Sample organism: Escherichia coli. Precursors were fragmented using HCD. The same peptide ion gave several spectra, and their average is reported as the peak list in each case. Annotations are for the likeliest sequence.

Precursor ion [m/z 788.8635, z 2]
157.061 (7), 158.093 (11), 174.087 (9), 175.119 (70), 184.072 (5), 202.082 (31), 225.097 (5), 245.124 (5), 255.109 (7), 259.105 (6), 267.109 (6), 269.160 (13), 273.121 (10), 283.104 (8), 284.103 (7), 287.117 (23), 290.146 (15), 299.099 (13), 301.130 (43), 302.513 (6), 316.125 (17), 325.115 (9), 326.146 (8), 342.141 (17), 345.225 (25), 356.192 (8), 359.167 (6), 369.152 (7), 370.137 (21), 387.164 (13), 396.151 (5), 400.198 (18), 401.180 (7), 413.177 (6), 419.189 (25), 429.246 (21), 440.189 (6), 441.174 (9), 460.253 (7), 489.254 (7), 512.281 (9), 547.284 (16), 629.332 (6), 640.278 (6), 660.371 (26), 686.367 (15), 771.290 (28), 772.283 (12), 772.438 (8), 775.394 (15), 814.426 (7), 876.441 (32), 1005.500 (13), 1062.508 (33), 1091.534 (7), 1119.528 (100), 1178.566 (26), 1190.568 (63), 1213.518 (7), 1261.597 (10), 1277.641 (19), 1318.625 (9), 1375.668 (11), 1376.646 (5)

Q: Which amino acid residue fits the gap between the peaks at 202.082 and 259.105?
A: Subtraction gives 57.023, which matches the residue mass of glycine (G) (57.021).

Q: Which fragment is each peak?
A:
mz,ion
175.119,y(1) +R
345.225,y(3) +AV
460.253,y(4) +D
547.284,y(5) +S
660.371,y(6) +L
775.394,y(7) +D
876.441,y(8) +T
1062.508,y(10) +GE
1119.528,y(11) +G
1190.568,y(12) +A
1261.597,y(13) +A
1318.625,y(14) +G
202.082,b(2) +NS
259.105,b(3) +G
316.125,b(4) +G
387.164,b(5) +A
158.093,y(1)-NH3
184.072,b(2)-H2O
299.099,b(4)-NH3
369.152,b(5)-H2O
370.137,b(5)-NH3
440.189,b(6)-H2O
441.174,b(6)-NH3
174.087,a(2)
359.167,a(5)
273.121,internal SGGA

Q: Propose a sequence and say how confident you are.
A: NSGGAAGGETDLSDAVR, 99%

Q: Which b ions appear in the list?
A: b2, b3, b4 and b5.

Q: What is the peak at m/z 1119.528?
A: m/z 1119.528 is y(11): the last 11 residues (GGETDLSDAVR), charge 1+.

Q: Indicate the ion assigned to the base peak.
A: Ion: y(11). m/z: 1119.528. Corresponds to the last 11 residues (GGETDLSDAVR), charge 1+.

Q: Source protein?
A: Fructose-bisphosphate aldolase class 1 (fbaB, P0A991), residues 288 to 304.